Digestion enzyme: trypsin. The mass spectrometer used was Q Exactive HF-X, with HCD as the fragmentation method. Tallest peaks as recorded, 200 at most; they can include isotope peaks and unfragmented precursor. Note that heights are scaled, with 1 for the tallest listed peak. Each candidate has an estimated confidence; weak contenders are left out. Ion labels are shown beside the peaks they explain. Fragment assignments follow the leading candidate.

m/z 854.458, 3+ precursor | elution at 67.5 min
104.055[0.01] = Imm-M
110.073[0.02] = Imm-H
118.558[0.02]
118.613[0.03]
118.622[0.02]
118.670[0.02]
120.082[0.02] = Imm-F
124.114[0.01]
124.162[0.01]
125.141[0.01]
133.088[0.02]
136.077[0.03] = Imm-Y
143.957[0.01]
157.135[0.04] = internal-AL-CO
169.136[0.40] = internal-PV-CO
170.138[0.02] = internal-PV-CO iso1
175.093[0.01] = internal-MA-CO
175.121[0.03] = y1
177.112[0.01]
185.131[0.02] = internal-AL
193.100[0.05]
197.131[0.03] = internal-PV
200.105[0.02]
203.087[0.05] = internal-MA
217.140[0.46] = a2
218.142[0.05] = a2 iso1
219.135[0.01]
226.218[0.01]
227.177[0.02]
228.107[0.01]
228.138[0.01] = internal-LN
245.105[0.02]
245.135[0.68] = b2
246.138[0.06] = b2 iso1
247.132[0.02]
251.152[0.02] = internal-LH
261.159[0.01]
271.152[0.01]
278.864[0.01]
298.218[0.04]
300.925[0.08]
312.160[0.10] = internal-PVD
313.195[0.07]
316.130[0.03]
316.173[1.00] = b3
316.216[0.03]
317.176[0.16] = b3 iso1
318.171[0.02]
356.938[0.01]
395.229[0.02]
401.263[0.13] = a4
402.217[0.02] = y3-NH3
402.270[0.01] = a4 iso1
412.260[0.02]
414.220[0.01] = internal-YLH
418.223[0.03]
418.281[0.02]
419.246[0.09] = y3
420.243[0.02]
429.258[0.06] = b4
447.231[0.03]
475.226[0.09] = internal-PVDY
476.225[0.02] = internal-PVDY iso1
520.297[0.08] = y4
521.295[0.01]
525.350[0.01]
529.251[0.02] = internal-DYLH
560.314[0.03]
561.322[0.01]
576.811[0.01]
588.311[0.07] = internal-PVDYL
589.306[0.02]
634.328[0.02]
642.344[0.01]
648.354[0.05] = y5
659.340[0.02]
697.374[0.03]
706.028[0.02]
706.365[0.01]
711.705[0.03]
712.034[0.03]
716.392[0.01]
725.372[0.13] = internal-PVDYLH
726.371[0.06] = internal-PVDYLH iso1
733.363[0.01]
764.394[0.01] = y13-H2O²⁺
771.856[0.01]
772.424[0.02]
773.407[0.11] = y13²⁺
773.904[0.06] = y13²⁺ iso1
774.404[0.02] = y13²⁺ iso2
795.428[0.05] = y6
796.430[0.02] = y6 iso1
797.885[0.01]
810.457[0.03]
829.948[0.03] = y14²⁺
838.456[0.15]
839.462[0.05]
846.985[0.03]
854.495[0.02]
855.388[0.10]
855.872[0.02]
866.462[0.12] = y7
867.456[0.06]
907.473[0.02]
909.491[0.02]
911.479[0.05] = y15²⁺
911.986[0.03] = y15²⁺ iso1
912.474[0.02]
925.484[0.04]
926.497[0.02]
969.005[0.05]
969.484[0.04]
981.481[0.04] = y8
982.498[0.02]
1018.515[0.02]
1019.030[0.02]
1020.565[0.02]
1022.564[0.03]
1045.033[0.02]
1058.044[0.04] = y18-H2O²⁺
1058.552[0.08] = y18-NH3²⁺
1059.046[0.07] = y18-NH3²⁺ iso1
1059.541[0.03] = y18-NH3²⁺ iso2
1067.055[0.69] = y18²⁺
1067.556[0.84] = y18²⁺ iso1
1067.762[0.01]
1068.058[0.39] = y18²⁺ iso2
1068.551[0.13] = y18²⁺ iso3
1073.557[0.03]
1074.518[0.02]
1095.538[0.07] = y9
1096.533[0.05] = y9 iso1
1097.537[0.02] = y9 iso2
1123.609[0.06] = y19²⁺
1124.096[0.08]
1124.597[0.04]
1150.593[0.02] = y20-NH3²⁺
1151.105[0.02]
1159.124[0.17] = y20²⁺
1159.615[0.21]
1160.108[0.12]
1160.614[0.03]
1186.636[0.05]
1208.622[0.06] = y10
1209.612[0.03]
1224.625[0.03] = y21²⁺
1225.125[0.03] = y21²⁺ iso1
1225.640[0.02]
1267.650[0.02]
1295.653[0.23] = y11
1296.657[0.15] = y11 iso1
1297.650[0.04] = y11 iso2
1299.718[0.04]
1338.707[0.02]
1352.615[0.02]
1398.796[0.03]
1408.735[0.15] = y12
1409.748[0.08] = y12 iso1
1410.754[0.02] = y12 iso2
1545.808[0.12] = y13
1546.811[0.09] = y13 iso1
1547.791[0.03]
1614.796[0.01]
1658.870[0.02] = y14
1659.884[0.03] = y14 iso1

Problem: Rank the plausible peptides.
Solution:
  LMALPVDYLHLSLNDAFQTPFR: 99%

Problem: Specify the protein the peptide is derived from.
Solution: NADH-dependent flavin oxidoreductase (C122C_0275, A0A9Q3SXV0, Leuconostoc gasicomitatum), residues 251 to 272.